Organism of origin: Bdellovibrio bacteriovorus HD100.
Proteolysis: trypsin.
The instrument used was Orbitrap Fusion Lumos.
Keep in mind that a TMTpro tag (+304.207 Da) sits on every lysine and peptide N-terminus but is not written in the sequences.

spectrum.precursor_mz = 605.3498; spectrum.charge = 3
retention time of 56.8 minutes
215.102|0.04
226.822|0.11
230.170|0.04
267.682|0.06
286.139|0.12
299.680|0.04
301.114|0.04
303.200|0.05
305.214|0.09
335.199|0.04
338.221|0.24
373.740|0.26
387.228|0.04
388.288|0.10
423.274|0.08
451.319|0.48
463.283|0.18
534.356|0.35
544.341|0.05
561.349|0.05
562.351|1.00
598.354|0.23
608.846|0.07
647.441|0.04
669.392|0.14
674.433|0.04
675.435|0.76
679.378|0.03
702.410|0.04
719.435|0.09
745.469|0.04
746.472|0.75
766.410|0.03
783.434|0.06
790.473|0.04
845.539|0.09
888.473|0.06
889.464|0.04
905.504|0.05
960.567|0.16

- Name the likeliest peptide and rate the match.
  GTVIAVDANAM[Oxidation]K
Confidence in the match: 99%
Other candidates: none found

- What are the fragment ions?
  215.102: VD internal
267.682: y2-CH4SO(2+)
286.139: AVD internal
299.680: y2(2+)
301.114: DAN internal
303.200: y3-CH4SO(2+)
305.214: tag ion
335.199: y3(2+)
451.319: y1
463.283: b2
534.356: a3
544.341: b3-H2O
562.351: b3
598.354: y2
647.441: a4
669.392: y3
675.435: b4
719.435: y4-CH4SO
746.472: b5
766.410: y4-NH3
783.434: y4
790.473: y5-CH4SO
845.539: b6
905.504: y6-CH4SO
960.567: b7

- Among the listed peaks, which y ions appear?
  y1, y2, y3 and y4.

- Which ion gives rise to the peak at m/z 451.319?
  mz=451.319; ion=y1; description=the last residue (K), charge 1+